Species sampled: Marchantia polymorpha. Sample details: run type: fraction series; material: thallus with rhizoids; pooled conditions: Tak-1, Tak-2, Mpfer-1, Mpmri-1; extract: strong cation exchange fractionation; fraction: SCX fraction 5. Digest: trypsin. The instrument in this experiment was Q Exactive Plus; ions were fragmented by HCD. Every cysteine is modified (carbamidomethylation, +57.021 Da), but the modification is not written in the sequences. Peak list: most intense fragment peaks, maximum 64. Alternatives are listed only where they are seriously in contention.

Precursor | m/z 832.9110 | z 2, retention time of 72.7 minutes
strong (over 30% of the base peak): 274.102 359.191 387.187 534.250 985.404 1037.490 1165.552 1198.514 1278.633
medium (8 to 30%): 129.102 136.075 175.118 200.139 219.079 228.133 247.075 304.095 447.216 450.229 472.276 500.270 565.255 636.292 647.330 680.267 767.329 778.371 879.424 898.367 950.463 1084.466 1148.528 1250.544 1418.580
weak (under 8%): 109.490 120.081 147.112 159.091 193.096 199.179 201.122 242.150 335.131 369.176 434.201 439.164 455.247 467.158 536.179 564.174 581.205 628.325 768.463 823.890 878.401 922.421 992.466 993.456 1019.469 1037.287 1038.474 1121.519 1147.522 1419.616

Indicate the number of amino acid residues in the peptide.
It contains 16 residues.

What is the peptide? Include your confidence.
  TGDIIQSATMISGQDK (prob. 0.99)

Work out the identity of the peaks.
129.102 is y1-H2O+, 147.112 is y1+, 201.122 is internal IS, 242.150 is internal IQ, 274.102 is b3+, 359.191 is a4+, 369.176 is b4-H2O+, 387.187 is b4+, 447.216 is y4+, 472.276 is a5+, 500.270 is b5+, 534.250 is y5+, 628.325 is b6+, 647.330 is y6+, 778.371 is y7+, 823.890 is parent-H2O++, 879.424 is y8+, 950.463 is y9+, 1019.469 is y10-H2O+, 1037.490 is y10+, 1147.522 is y11-H2O+, 1148.528 is y11-NH3+, 1165.552 is y11+, 1278.633 is y12+
Probable co-eluting peptide: DMGYNVSMMADSTSR, 2+, precursor 832.84. Ions: 175.118 is y1+, 247.075 is b2+, 304.095 is b3+, 450.229 is y4+, 467.158 is b4+, 565.255 is y5+, 636.292 is y6+, 680.267 is b6+, 767.329 is y7+, 898.367 is y8+, 985.404 is y9+, 1084.466 is y10+, 1198.514 is y11+